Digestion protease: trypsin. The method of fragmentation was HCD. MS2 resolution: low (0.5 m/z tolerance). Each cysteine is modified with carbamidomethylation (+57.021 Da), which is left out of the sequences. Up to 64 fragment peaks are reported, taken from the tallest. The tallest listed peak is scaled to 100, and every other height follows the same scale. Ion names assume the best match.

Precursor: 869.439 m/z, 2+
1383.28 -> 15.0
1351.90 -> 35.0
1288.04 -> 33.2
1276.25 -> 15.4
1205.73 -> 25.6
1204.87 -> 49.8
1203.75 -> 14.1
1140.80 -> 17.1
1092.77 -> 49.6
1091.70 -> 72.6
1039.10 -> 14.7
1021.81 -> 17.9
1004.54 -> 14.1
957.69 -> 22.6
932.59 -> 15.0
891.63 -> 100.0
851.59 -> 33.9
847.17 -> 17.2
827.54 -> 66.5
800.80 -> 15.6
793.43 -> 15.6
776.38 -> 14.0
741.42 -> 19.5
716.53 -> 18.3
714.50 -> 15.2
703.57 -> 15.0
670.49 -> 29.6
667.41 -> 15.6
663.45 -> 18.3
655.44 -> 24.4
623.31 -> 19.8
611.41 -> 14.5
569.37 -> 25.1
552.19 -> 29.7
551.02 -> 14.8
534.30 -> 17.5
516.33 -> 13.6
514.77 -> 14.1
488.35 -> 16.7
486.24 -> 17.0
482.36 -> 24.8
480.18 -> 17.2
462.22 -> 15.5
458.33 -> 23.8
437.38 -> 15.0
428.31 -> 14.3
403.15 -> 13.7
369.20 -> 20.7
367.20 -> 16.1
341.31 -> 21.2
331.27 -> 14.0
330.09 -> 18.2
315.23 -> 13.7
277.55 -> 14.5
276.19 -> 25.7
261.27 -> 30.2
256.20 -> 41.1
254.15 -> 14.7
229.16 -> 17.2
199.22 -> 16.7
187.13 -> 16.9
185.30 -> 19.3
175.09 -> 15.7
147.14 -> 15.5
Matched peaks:
891.63,y7
1091.70,y9 +SL
1204.87,y10 +I
1351.90,y11 +F
256.20,b3-18
716.53,b7-18
516.33,y4-18 or b5-18
534.30,y4 or b5
1092.77,y9 13C
1205.73,y10 13C
Peptide call: GDTIFISLPM[Oxidation]LTEER (99%)
Modified residues: oxidation on M10
Molecular formula: C76H124N18O26S
Theoretical neutral mass: 1736.8655 Da
Explained intensity: 29%
Protein: Ribosome-recycling factor (frr, Q9RU82)
Location: 97-111
Neutral mass: 1736.863 Da